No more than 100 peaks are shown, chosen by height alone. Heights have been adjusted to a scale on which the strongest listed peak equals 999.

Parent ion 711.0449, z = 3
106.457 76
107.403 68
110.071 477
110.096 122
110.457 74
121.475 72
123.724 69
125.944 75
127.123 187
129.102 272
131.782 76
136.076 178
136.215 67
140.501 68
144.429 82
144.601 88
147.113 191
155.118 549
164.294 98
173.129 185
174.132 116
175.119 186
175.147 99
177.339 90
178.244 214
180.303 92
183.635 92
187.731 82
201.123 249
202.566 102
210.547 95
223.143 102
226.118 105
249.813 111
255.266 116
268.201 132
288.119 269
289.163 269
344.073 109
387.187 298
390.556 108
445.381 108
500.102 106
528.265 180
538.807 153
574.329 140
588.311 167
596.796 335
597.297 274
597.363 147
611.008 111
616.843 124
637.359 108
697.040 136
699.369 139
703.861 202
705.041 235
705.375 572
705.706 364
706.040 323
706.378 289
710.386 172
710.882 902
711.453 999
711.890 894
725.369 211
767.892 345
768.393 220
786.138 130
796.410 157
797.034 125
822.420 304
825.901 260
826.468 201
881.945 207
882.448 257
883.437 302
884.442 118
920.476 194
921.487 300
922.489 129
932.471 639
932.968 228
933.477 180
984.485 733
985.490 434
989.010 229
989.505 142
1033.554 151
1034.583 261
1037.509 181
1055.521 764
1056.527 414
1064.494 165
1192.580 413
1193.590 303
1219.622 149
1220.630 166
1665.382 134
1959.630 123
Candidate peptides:
- [Delta:H(2)C(2)]-KLTLDGATIHATSAHGLENR	0.85
Mods: an acetaldehyde adduct on the N-terminus
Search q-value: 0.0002
Order taken from the database: L4-D5, G6-A7, G16-E18
Ion assignments:
| m/z | ion |
|---|---|
| 1055.521 | y(10) |
| 984.485 | y(9) |
| 932.471 | y(18)++ |
| 705.375 | precursor-NH3+++ |
| 155.118 | b(1) |
| 110.071 | imm. H |
| 985.490 | y(9) iso1 |
| 1056.527 | y(10) iso1 |
| 1192.580 | y(11) |
| 705.706 | precursor-NH3+++ iso1 |
| 767.892 | y(15)++ |
| 596.796 | y(11)++ |
| 706.040 | precursor-NH3+++ iso2 |
| 1193.590 | y(11) iso1 |
| 883.437 | y(8) |
| 387.187 | TLDG internal |
| 706.378 | precursor-NH3+++ iso3 |
| 597.297 | y(11)++ iso1 |
| 289.163 | y(2) |
| 882.448 | y(17)++ iso1 |
| 705.041 | precursor-H2O+++ |
| 989.010 | y(19)++ |
| 932.968 | y(18)++ iso1 |
| 768.393 | y(15)++ iso1 |
| 725.369 | y(6) |
| 881.945 | y(17)++ |
| 703.861 | y(13)++ |
| 826.468 | b(8) |
| 127.123 | a(1) |
| 175.119 | y(1) |
| 1037.509 | y(10)-H2O |
| 528.265 | y(10)++ |
| 933.477 | y(18)++ iso2 |
| 588.311 | y(5) |
| 796.410 | y(7) |
| 538.807 | b(10)++ |
| 597.363 | b(5) |
| 989.505 | y(19)++ iso1 |
| 574.329 | b(11)++ |
| 268.201 | b(2) |
| 884.442 | y(8) iso1 |
| 637.359 | b(6)-NH3 |

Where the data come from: The sample was obtained from Prevotella intermedia ATCC 25611 = DSM 20706. Experimental condition: strain: ATCC 25611; medium: brain-heart infusion and tryptic soy broth with hemin, vitamin K and cysteine; time: 24 h growth. Digestion: trypsin. Instrument | Orbitrap Fusion Lumos.